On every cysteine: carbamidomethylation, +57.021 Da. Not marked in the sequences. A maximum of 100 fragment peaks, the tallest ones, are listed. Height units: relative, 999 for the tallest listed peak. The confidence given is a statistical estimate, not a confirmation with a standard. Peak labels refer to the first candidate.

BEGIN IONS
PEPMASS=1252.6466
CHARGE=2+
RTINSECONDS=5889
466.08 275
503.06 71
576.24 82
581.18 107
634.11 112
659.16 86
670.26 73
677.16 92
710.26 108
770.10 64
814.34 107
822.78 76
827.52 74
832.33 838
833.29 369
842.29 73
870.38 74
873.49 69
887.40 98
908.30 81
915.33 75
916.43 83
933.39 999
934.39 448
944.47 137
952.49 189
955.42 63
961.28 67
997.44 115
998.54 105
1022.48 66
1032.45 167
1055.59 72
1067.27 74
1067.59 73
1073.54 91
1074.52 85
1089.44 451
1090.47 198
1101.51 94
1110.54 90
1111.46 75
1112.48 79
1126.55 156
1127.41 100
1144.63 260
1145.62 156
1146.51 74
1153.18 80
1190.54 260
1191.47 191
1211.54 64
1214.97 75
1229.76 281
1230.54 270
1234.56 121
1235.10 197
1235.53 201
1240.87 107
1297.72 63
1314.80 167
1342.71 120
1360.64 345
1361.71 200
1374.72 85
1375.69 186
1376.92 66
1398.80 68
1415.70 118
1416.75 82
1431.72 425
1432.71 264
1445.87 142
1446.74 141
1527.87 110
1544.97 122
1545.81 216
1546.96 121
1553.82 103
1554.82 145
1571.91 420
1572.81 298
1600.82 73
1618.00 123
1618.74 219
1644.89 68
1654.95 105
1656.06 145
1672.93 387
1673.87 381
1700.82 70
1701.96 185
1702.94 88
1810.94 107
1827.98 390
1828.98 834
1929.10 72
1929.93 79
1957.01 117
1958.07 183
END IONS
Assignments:
832.33  y8+
933.39  y9+ +T
1032.45  y10+ +V
1089.44  y11+ +G
1190.54  y12+ +T
1360.64  y14+ +IG
1431.72  y15+ +A
1827.98  y18+ +PIW
1957.01  y19+ +E
887.40  b8+
1073.54  b9+ +W
1144.63  b10+ +A
1314.80  b12+ +IG
1415.70  b13+ +T
1571.91  b15+ +GV
1672.93  b16+ +T
1958.07  b19+ +PTS
814.34  y8-H2O+
915.33  y9-H2O+
916.43  y9-NH3+
1600.82  y16-NH3+
1810.94  y18-NH3+
870.38  b8-NH3+
1055.59  b9-H2O+
1126.55  b10-H2O+
1297.72  b12-NH3+
1553.82  b15-H2O+
1654.95  b16-H2O+
1229.76  a11+
1644.89  a16+
833.29  y8+ isotope
934.39  y9+ isotope
1090.47  y11+ isotope
1127.41  b10-H2O+ isotope
1145.62  b10+ isotope
1191.47  y12+ isotope
1361.71  y14+ isotope
1416.75  b13+ isotope
1432.71  y15+ isotope
1572.81  b15+ isotope
1673.87  b16+ isotope
Suggested sequence: TVIAYEPIWAIGTGVTPTSGDVEK (0.99)
Mods: none; Formula: C114H178N26O37; Theoretical neutral mass: 2503.2846 Da; Bonds covered: 11 of 23; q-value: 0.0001; Precursor neutral mass: 2503.279 Da; Order not fixed by the main ion series: T1-Y5, P7-I8, I11-G12, P17-S19, G20-K24

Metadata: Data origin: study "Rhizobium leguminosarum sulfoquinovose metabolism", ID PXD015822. This one is from Rhizobium cf. leguminosarum. Sample details: material: whole cell lysate; treatment: sulfoquinovose. Cleavage enzyme: trypsin. How were the spectra acquired? On LTQ Orbitrap Elite, using CID. Expect fragment mass errors of up to 0.5 m/z.